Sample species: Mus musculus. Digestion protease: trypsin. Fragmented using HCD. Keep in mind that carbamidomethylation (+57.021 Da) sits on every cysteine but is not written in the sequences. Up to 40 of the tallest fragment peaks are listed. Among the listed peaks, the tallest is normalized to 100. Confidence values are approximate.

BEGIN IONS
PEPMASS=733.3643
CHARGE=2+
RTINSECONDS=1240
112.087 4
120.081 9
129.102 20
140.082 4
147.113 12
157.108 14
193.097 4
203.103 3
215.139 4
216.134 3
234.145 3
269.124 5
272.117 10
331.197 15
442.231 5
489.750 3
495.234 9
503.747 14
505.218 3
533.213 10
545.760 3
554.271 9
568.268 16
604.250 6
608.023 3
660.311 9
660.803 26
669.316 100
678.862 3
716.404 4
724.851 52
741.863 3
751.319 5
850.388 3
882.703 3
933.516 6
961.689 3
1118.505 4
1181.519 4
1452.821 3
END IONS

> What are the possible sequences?
RCSEAFVREPSK [99%]

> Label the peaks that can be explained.
724.851  prec-NH3 2+
129.102  y1-H2O
568.268  b9 2+
331.197  y3
503.747  b8 2+
147.113  y1
533.213  b4
120.081  imm(F)
495.234  b8-NH3 2+
660.311  b11 2+
604.250  b5
933.516  y8
751.319  b6
442.231  y4-H2O
1118.505  b9-NH3
112.087  imm(R-NH3)
505.218  a4
850.388  b7
234.145  y2
216.134  y2-H2O

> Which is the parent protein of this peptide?
Carnitine O-palmitoyltransferase 2, mitochondrial (Cpt2, P52825), residues 511 to 522.